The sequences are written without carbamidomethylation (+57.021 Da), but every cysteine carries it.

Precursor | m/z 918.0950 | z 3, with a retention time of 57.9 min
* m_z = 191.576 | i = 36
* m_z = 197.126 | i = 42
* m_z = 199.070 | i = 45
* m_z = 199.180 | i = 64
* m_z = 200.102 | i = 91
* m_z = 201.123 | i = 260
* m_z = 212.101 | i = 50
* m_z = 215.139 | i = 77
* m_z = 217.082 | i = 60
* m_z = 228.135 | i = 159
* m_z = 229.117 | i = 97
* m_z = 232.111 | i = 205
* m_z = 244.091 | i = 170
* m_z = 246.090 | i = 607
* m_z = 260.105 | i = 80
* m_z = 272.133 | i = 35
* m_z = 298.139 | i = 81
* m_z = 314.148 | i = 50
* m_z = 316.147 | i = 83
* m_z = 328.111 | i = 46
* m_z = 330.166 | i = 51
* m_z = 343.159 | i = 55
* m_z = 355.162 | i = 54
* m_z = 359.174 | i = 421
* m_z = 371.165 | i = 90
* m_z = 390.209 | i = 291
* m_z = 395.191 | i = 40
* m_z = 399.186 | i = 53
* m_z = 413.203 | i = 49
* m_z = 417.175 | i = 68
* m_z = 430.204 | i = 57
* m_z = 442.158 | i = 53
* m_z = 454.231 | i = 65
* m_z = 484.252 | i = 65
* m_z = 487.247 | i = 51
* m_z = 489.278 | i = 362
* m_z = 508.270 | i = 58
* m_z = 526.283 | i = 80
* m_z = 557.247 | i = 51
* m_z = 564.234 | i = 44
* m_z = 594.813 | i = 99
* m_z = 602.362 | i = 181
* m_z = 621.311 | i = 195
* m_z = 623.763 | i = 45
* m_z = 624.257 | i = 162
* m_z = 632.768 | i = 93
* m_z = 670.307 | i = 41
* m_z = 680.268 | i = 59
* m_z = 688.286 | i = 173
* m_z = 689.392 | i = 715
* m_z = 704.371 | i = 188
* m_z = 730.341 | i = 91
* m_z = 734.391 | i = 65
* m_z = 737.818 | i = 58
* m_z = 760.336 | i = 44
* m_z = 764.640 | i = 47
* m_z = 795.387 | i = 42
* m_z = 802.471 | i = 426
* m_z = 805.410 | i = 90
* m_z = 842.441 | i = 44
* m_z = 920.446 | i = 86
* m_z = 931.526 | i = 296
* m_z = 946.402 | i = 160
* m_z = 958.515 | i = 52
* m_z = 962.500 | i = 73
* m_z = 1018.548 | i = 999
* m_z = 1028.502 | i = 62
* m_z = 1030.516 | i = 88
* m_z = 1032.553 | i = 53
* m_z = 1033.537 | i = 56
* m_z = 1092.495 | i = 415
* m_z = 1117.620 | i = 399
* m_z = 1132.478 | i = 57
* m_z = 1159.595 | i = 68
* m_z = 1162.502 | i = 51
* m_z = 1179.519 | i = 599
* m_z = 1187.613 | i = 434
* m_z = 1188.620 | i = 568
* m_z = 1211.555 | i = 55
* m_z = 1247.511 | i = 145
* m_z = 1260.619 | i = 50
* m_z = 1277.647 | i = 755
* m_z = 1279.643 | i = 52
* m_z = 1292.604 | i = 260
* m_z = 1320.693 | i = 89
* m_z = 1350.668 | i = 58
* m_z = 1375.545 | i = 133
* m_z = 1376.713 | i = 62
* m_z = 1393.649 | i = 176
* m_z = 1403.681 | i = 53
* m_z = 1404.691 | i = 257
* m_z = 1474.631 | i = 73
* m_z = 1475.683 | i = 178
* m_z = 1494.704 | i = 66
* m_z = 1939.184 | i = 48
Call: SLDNKGDTDGEDQVCVSEISIVTNR selected as M+1
Match confidence: 90%
Close rivals: n/a
Formula: C110H183N33O47S; Matched intensity: 52%; Bonds covered: 16 of 24; Protein: Aftiphilin (AFTPH, Q6ULP2); Species: Homo sapiens; Measured neutral mass: 2751.263 Da (M+1 peak); Residues whose order the peaks leave open: S1-L2, N4-D7, T8-D9, G10-E11, T23-R25
Labelled peaks: 1018.548 y9; 1277.647 y11; 689.392 y6; 802.471 y7; 359.174 int. VCV; 1117.620 y10; 489.278 y4; 931.526 y8; 390.209 y3; 201.123 b2; 232.111 int. VC-CO; 602.362 y5; 688.286 b13 2+; 244.091 int. DQ; 624.257 b12 2+; 946.402 b9; 228.135 int. QV; 1247.511 b12; 1375.545 b13; 229.117 int. LD; 730.341 b7; 316.147 b3; 298.139 b3-H2O; 260.105 int. VC; 1474.631 b14; 1376.713 y12; 217.082 int. DT; 737.818 b14 2+; 1132.478 b11; 343.159 int. LDN; 330.166 int. SEI; 1260.619 y11-NH3; 199.070 int. DT-H2O; 272.133 y2-NH3

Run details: Organism: Homo sapiens. Sample conditions: clinical group: rheumatoid arthritis; material: CD8+ T cells; treatment: tocilizumab; time: 4 months; method: LC-MS/MS Q Exactive. Proteins were subjected to digestion with trypsin. The technique used to fragment the peptides was HCD.